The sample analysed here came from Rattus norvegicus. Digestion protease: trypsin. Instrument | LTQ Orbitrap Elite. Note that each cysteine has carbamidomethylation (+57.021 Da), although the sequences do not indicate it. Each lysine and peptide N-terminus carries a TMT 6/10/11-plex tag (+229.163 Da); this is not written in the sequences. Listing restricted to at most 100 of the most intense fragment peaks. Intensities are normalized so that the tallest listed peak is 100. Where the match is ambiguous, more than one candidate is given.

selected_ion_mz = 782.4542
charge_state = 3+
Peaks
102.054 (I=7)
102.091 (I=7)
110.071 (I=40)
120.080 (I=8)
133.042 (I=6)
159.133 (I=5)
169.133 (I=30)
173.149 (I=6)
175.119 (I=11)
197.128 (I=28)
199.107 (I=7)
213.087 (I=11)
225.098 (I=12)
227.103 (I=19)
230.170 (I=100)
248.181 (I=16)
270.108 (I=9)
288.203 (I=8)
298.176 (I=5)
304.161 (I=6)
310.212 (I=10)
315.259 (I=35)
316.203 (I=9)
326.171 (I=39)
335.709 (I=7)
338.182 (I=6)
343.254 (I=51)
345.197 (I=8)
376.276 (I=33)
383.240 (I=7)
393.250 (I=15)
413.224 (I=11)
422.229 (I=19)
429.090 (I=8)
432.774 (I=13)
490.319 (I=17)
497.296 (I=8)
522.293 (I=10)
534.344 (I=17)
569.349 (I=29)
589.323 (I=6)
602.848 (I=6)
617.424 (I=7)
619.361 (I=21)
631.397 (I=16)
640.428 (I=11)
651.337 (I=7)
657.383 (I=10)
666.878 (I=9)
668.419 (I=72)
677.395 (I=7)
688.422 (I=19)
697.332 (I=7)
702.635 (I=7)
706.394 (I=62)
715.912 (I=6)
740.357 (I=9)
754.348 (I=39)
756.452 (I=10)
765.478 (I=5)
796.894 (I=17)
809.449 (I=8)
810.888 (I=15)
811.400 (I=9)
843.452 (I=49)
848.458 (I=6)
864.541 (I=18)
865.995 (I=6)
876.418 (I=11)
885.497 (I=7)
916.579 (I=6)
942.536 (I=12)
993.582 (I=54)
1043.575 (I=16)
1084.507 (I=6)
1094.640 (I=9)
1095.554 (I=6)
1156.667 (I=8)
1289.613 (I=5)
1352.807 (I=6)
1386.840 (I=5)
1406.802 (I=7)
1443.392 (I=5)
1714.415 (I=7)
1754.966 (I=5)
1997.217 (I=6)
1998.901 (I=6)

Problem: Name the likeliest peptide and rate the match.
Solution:
1. LPEVPVEPVLTVHSENK 99%

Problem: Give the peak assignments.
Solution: tag ion (230.170) | b4 (668.419) | y4 (706.394) | b7 (993.582) | b1 (343.254) | y5 (843.452) | imm H (110.071) | int PEV (326.171) | a1 (315.259) | y1 (376.276) | int VP-28 (169.133) | b3 (569.349) | int VP (197.128) | y3 (619.361) | y5^2+ (422.229) | int PE (227.103) | b6 (864.541) | y2 (490.319) | y7 (1043.575) | int HS (225.098) | y5-18^2+ (413.224) | a4 (640.428) | int PVL (310.212) | y7^2+ (522.293) | imm E (102.054) | int PE-28 (199.107) | int PEVPVE (651.337) | int TVH (338.182) | b5 (765.478)

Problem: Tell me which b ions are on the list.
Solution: b1, b3, b4, b5, b6 and b7.